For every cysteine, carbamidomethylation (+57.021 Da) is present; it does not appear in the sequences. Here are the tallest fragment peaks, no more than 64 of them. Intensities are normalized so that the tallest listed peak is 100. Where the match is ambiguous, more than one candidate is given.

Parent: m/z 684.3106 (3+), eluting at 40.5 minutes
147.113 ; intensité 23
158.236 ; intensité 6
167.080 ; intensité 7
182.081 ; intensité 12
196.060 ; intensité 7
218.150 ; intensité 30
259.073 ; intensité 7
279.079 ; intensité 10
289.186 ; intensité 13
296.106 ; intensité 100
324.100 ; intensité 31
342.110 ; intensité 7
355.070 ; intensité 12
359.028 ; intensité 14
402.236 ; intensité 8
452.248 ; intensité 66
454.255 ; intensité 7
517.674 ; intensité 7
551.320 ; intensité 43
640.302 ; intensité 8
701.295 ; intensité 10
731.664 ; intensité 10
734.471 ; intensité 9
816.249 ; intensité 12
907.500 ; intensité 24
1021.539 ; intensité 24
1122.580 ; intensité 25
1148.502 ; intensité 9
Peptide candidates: {"CYEM[Oxidation]TDLTNNK[GG]VYAAK": "99%"}
Error: -1.8 ppm | Backbone bonds with an ion: 10 of 15 | Protein's organism: Mus musculus | Measured neutral mass: 2049.910 Da | Stretches of unproven order: C1-Y2, E3-D6, N10-K11
Annotated peaks: y(1) 147.113; y(2) 218.150; y(3) 289.186; a(2) 296.106; b(2) 324.100; y(4) 452.248; y(7)²⁺ 454.255; y(5) 551.320; b(6) 816.249; y(7) 907.500; y(8) 1021.539; y(9) 1122.580

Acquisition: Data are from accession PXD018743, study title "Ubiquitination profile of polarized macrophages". Origin (species): Mus musculus. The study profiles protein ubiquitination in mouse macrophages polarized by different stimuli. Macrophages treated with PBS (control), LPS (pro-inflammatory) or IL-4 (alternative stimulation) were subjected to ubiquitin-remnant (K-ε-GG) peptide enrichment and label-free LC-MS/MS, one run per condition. Digestion enzyme: trypsin. Fragmentation was carried out by HCD, with Q Exactive as the instrument.